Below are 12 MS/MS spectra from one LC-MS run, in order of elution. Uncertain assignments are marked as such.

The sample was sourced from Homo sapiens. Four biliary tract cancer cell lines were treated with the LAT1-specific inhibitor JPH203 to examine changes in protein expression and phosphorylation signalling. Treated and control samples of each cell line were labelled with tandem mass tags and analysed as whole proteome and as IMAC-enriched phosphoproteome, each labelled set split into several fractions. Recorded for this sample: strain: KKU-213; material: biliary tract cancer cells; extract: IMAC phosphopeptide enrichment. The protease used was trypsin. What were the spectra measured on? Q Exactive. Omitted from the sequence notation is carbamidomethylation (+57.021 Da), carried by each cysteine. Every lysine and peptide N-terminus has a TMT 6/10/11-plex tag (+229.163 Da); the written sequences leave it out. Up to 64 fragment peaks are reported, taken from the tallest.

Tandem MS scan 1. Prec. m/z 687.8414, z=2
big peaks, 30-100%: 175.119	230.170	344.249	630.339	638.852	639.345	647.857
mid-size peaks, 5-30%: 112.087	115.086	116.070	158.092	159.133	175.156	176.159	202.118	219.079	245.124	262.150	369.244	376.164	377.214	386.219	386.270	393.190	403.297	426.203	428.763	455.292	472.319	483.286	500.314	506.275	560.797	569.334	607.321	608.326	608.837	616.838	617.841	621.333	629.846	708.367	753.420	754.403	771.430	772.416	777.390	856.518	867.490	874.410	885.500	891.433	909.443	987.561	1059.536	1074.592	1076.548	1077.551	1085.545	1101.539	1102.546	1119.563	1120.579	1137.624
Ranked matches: {"RNS(+79.97)TTIMSR": "near certain, 98%"}
Assigned peaks:
- 112.09: imm. R-NH3
- 158.09: y1-NH3
- 175.12: y1
- 230.17: intact tag
- 245.12: y2-NH3
- 262.15: y2
- 376.16: y3-NH3
- 386.22: b5-H3PO4²⁺
- 386.27: b1
- 393.19: y3
- 426.20: b5-H2O²⁺
- 472.32: a2
- 483.29: b2-NH3
- 500.31: b2
- 506.28: y4
- 569.33: b3-H3PO4
- 607.32: y5
- 638.85: prec-H3PO4²⁺
- 708.37: y6
- 771.43: b5-H3PO4
- 777.39: y7-H3PO4
- 891.43: y8-H3PO4

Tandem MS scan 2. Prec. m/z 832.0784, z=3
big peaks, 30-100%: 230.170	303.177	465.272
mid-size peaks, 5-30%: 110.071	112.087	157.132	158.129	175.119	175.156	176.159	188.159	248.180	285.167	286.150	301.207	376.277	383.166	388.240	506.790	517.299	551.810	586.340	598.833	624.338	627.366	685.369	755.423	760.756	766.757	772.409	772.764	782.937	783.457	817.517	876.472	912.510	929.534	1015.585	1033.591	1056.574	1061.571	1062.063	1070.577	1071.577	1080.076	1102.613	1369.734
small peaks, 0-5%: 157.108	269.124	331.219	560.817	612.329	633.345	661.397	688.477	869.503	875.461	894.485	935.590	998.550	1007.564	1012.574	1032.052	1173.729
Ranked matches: {"TKETDS(+79.97)PST(+79.97)PGKDQR": "near certain, 98%"}
Assigned peaks:
- 112.09: imm. R-NH3
- 157.11: y1-H2O
- 175.12: y1
- 230.17: intact tag
- 285.17: y2-H2O
- 286.15: y2-NH3
- 303.18: y2
- 331.22: b1
- 465.27: y6²⁺
- 506.79: y7-H3PO4²⁺
- 517.30: b5²⁺
- 551.81: b6-H3PO4²⁺
- 598.83: y9-H3PO4²⁺
- 627.37: int PGKD
- 688.48: b2
- 755.42: int PGKDQ
- 817.52: b3
- 912.51: y6-NH3
- 929.53: y6
- 1012.57: y7-H3PO4
- 1015.59: b5-H2O
- 1033.59: b5
- 1102.61: b6-H3PO4

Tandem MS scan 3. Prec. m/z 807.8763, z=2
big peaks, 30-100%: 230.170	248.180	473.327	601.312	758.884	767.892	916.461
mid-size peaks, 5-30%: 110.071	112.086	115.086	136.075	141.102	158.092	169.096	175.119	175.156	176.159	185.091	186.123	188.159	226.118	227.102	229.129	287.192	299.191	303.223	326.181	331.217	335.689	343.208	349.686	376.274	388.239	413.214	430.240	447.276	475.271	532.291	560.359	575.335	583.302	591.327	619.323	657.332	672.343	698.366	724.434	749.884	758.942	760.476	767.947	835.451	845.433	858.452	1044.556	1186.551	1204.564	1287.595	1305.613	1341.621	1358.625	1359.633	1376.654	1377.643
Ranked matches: {"TGSGS(+79.97)PFAGNSPAR": "near certain, 98%"}
Assigned peaks:
- 112.09: imm. R-NH3
- 158.09: y1-NH3
- 175.12: y1
- 229.13: y2-NH3
- 230.17: intact tag
- 303.22: a1
- 326.18: y3-NH3
- 331.22: b1
- 343.21: y3
- 388.24: b2
- 413.21: y4-NH3
- 430.24: y4
- 447.28: a3
- 475.27: b3
- 532.29: b4
- 672.34: y7
- 698.37: b6-H3PO4
- 758.88: prec-H3PO4²⁺
- 845.43: b7-H3PO4
- 916.46: y9
- 1186.55: y13-H3PO4

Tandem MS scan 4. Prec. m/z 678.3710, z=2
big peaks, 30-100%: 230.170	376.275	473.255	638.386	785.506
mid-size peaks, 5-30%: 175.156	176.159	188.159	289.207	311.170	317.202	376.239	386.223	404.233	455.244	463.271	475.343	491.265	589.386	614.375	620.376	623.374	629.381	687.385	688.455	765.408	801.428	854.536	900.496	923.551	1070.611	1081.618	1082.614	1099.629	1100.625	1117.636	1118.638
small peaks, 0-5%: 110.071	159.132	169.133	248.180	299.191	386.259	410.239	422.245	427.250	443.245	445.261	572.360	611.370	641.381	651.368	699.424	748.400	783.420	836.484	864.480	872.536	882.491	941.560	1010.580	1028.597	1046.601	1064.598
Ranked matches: {"SSS(+79.97)PVNVK": "very likely, 95%"}
Assigned peaks:
- 230.17: intact tag
- 289.21: a1
- 311.17: int PVN
- 317.20: b1
- 376.24: a2
- 376.28: y1
- 386.22: b2-H2O
- 404.23: b2
- 410.24: int PVNV
- 473.26: b3-H3PO4
- 475.34: y2
- 572.36: y3-NH3
- 589.39: y3
- 629.38: prec-H3PO4²⁺
- 688.46: y4
- 783.42: b6-H3PO4
- 785.51: y5
- 854.54: y6-H3PO4
- 882.49: b7-H3PO4
- 941.56: y7-H3PO4

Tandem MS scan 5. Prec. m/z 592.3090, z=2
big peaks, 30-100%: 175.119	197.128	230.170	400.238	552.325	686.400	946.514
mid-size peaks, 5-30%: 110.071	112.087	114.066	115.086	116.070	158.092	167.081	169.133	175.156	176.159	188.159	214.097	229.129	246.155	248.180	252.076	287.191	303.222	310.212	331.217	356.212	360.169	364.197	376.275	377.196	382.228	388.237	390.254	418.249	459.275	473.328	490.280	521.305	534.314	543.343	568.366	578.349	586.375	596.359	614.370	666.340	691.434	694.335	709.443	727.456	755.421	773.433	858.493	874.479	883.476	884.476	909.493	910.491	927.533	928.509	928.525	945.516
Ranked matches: {"TS(+79.97)PVIMAR": "near certain, 98%"}
Assigned peaks:
- 112.09: imm. R-NH3
- 158.09: y1-NH3
- 175.12: y1
- 229.13: y2-NH3
- 230.17: intact tag
- 246.16: y2
- 303.22: a1
- 310.21: int PVI
- 331.22: b1
- 360.17: y3-NH3
- 377.20: y3
- 400.24: b2-H3PO4
- 490.28: y4
- 596.36: b4-H3PO4
- 666.34: a4
- 686.40: y6
- 694.34: b4
- 709.44: b5-H3PO4
- 755.42: y7-H3PO4

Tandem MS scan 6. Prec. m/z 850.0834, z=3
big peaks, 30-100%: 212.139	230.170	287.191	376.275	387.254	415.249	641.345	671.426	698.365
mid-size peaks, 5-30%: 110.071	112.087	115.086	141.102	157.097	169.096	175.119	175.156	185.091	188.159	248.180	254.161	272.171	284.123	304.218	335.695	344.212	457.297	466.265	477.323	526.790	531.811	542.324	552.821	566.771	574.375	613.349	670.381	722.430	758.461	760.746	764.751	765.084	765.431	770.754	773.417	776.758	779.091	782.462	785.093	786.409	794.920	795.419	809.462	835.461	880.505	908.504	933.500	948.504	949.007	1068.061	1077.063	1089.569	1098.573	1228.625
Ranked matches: {"GQPEGPLPSSS(+79.97)PRS(+79.97)PSGLRPR": "likely, 70%", "GQPEGPLPS(+79.97)SSPRS(+79.97)PSGLRPR": "long shot, 15%", "GQPEGPLPSS(+79.97)SPRS(+79.97)PSGLRPR": "long shot, 10%"}
Assigned peaks (first sequence):
- 112.09: imm. R-NH3
- 175.12: y1
- 230.17: intact tag
- 254.16: y2-H2O
- 272.17: y2
- 284.12: int PEG
- 287.19: b1
- 387.25: a2
- 415.25: b2
- 552.82: y10-H3PO4²⁺
- 613.35: a4
- 641.35: b4
- 698.37: b5
- 765.43: y7-NH3
- 782.46: y7
- 795.42: b6
- 880.51: a7
- 908.50: b7

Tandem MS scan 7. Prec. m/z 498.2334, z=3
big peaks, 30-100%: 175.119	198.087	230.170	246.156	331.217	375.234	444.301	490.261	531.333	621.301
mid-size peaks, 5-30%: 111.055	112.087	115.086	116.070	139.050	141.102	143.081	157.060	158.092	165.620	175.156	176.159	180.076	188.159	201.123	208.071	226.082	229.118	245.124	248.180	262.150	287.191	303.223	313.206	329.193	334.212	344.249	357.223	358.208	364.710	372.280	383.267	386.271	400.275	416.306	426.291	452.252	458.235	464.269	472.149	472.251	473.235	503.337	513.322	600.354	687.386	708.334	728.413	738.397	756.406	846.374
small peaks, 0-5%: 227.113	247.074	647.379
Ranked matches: {"TLSSS(+79.97)SMDLSR": "toss-up, 55%", "TLSS(+79.97)SSMDLSR": "long shot, 30%", "TLS(+79.97)SSSMDLSR": "long shot, 5%"}
Assigned peaks (first sequence):
- 112.09: imm. R-NH3
- 158.09: y1-NH3
- 175.12: y1
- 201.12: int LS
- 229.12: int DL
- 230.17: intact tag
- 245.12: y2-NH3
- 247.07: int MD
- 262.15: y2
- 303.22: a1
- 331.22: b1
- 357.22: y3-H2O
- 358.21: y3-NH3
- 375.23: y3
- 416.31: a2
- 426.29: b2-H2O
- 444.30: b2
- 472.25: y4-H2O
- 473.24: y4-NH3
- 490.26: y4
- 503.34: a3
- 513.32: b3-H2O
- 531.33: b3
- 600.35: b4-H2O
- 621.30: y5
- 687.39: b5-H3PO4
- 708.33: y6

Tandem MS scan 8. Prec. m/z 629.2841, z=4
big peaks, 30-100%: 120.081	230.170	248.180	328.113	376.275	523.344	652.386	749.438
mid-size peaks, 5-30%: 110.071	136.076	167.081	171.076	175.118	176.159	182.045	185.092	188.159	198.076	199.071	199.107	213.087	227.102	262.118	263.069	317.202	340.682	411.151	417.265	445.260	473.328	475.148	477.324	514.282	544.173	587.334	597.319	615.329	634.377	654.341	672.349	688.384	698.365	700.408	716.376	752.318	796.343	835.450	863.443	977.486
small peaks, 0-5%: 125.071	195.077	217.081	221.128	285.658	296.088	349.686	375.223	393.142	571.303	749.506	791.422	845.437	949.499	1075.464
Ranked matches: {"SQS(+79.97)TTFNPDDM(+15.99)SEPEFK": "very likely, 85%", "SQST(+79.97)TFNPDDM(+15.99)SEPEFK": "long shot, 10%"}
Assigned peaks (first sequence):
- 120.08: imm. F
- 185.09: int PD-CO
- 199.07: int SE-H2O
- 199.11: int EP-CO
- 213.09: int PD
- 217.08: int SE
- 227.10: int EP
- 230.17: intact tag
- 262.12: int FN
- 263.07: int DM(+15.99)
- 317.20: b1
- 328.11: int PDD
- 375.22: y4²⁺
- 376.28: y1
- 417.27: a2
- 445.26: b2
- 475.15: int PDDM(+15.99)
- 514.28: b3-H3PO4
- 523.34: y2
- 615.33: b4-H3PO4
- 634.38: y3-H2O
- 652.39: y3
- 716.38: b5-H3PO4
- 749.44: y4
- 796.34: b5-H2O
- 863.44: b6-H3PO4
- 977.49: b7-H3PO4
- 1075.46: b7

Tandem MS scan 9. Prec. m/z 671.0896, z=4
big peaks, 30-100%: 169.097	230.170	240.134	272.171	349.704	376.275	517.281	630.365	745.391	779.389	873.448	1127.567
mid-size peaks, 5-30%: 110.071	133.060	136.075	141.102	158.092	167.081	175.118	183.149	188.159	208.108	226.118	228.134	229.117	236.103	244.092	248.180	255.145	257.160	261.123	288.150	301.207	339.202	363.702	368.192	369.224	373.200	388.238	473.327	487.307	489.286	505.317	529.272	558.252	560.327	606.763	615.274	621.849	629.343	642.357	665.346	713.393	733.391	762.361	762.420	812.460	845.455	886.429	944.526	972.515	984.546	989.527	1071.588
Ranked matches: {"ASEIDQVVPAAQSS(+79.97)PINCEK": "likely, 75%", "ASEIDQVVPAAQS(+79.97)SPINCEK": "long shot, 20%"}
Assigned peaks (first sequence):
- 141.10: int PA-CO
- 169.10: int PA
- 228.13: int QV
- 229.12: int ID
- 230.17: intact tag
- 240.13: int PAA
- 244.09: int DQ
- 301.21: b1
- 339.20: int VPAA
- 368.19: int PAAQ
- 376.28: y1
- 388.24: b2
- 487.31: y2-H2O
- 489.29: a3
- 505.32: y2
- 517.28: b3
- 630.37: b4
- 665.35: y3
- 745.39: b5
- 762.36: y4-NH3
- 779.39: y4
- 845.46: a6
- 873.45: b6
- 944.53: a7
- 972.52: b7
- 989.53: y6
- 1071.59: b8

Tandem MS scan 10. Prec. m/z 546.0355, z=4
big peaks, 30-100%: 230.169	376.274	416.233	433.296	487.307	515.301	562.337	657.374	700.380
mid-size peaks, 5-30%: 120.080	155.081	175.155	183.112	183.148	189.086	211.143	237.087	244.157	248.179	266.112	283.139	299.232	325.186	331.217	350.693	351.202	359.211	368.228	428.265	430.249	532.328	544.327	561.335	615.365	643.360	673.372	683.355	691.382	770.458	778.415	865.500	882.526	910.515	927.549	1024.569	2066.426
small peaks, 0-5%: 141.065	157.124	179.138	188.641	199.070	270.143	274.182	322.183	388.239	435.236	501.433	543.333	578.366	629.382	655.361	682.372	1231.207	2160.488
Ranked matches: {"EGVQGPLNVS(+79.97)LSEEGK": "near certain, 98%"}
Assigned peaks:
- 155.08: int GP
- 183.15: int PL-CO
- 188.64: y1²⁺
- 211.14: int PL
- 230.17: intact tag
- 283.14: int QGP
- 325.19: int PLN
- 331.22: a1
- 359.21: b1
- 376.27: y1
- 388.24: a2
- 416.23: b2
- 433.30: y2
- 487.31: a3
- 515.30: b3
- 544.33: y3-H2O
- 562.34: y3
- 615.37: a4
- 643.36: b4
- 673.37: y4-H2O
- 682.37: b5-H2O
- 683.36: b5-NH3
- 691.38: y4
- 700.38: b5
- 778.42: y5
- 882.53: a7
- 910.52: b7

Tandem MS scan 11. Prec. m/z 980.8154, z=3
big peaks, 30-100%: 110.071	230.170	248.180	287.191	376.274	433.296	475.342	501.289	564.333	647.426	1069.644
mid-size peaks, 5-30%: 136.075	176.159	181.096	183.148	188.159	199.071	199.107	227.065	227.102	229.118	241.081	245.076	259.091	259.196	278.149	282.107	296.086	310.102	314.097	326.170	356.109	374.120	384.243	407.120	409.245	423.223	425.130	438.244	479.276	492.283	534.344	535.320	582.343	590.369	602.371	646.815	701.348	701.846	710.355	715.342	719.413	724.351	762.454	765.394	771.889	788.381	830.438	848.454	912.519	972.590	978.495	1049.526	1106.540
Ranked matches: {"GPPT(+79.97)PRTT(+79.97)PTMSEEPPLDLTGK": "toss-up, 50%", "GPPT(+79.97)PRTTPTMS(+79.97)EEPPLDLTGK": "long shot, 10%", "GPPTPRT(+79.97)T(+79.97)PTMSEEPPLDLTGK": "long shot, 5%", "GPPT(+79.97)PRT(+79.97)TPTMSEEPPLDLTGK": "long shot, 5%", "something else": "long shot, 30%"}
Assigned peaks (first sequence):
- 230.17: intact tag
- 259.20: a1
- 287.19: b1
- 326.17: int PLD
- 376.27: y1
- 384.24: b2
- 409.25: b6-H3PO4²⁺
- 423.22: int PPLD
- 433.30: y2
- 534.34: y3
- 535.32: y8²⁺
- 564.33: b4-H3PO4
- 647.43: y4
- 762.45: y5
- 972.59: y7
- 1069.64: y8

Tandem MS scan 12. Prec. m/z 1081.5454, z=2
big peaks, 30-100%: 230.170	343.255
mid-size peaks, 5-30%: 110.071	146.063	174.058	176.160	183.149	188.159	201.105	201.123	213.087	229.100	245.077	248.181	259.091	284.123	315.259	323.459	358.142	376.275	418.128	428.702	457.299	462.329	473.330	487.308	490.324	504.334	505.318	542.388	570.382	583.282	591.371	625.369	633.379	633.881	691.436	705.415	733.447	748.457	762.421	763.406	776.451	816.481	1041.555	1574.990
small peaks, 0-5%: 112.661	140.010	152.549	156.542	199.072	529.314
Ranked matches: {"LFTNAVES(+79.97)LDEEEK": "very likely, 90%"}
Assigned peaks:
- 230.17: intact tag
- 315.26: a1
- 343.26: b1
- 376.28: y1
- 462.33: a2
- 487.31: y2-H2O
- 490.32: b2
- 505.32: y2
- 591.37: b3
- 705.42: b4
- 748.46: a5
- 763.41: y4
- 776.45: b5